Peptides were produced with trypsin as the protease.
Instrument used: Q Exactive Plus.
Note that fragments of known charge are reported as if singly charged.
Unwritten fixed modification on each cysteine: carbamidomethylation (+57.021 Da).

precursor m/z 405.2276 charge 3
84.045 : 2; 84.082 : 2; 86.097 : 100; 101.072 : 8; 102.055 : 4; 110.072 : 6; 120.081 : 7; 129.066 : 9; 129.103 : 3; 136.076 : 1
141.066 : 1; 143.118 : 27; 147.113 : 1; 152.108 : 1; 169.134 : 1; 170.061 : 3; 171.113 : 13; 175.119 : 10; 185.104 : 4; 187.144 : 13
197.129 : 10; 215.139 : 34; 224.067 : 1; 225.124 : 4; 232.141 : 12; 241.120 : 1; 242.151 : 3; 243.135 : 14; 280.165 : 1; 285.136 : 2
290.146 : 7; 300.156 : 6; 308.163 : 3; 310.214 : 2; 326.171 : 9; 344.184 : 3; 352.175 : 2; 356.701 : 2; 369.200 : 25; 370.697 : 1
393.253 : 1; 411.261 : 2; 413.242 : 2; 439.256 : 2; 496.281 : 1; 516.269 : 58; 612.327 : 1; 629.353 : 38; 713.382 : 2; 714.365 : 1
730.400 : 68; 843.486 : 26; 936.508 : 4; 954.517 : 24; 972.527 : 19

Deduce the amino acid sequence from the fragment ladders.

Precursor record: m/z 405.2276 | charge 3+ | neutral mass 1212.661 Da.

y fragments, read from the C-terminus, starting with one water and one proton (19.018):
y1 175.119: +156.101 = R
y2 232.141: +57.022 = G
y3 369.200: +137.059 = H
y4 516.269: +147.069 = F
y5 629.353: +113.084 = L/I
y6 730.400: +101.047 = T
y7 843.486: +113.086 = L/I
y8 972.527: +129.041 = E
Between the last y ion and the whole peptide (MH+): 241.14 = a gap that fits L/I + Q (order open)

The b-ion series, read from the N-terminus, with a start of 1.007 (one proton):
b(n) 129.066: +128.059 = a gap that fits Q, or A + G (order open)
b(n) 242.151: +113.085 = L/I

Result: {128.059}LELTLFHGR, incomplete where a mass is shown. Each L may be isoleucine.

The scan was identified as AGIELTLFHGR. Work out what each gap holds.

Gap 128.059 -> AG (128.059)
Whole peptide: calculated 1212.662 Da, measured 1212.661.

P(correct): 0.99
Interpreted peaks:
  175.119 y1
  232.141 y2
  369.200 y3
  185.104 y3++
  516.269 y4
  629.353 y5
  730.400 y6
  843.486 y7
  972.527 y8
  129.066 b2
  242.151 b3
  352.175 y3-NH3
  612.327 y5-NH3
  356.701 y6-H2O++
  413.242 y7-H2O++
  954.517 y8-H2O
  101.072 a2
  143.118 int(GI-CO)
  171.113 int(GI)
  187.144 int(LT-CO)
  197.129 int(LT-H2O)
  215.139 int(LT)
  225.124 int(IE-H2O)
  243.135 int(IE)
  285.136 int(FH)
  300.156 int(GIE)
  326.171 int(ELT-H2O)
  344.184 int(ELT)
  84.045 Imm-E-H2O
  86.097 Imm-L/I
  102.055 Imm-E
  110.072 Imm-H
  120.081 Imm-F